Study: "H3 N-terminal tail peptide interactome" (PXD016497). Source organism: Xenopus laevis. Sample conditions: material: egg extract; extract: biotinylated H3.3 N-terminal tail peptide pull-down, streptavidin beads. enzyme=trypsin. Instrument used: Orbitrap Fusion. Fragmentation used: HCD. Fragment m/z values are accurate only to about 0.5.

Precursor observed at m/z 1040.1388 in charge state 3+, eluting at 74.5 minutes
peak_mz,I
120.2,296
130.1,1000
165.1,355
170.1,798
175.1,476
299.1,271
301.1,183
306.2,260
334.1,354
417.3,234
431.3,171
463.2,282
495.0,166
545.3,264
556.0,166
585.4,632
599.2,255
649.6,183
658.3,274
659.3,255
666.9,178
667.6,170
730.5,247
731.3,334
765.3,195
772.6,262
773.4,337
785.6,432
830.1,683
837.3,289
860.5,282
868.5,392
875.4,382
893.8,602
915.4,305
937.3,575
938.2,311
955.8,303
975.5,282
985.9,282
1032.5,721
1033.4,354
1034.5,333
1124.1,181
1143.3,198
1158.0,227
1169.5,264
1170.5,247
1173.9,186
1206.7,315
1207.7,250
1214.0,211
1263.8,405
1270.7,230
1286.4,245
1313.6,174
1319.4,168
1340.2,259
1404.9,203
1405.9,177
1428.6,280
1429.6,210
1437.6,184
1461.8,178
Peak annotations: nothing assigned
Match: no confident match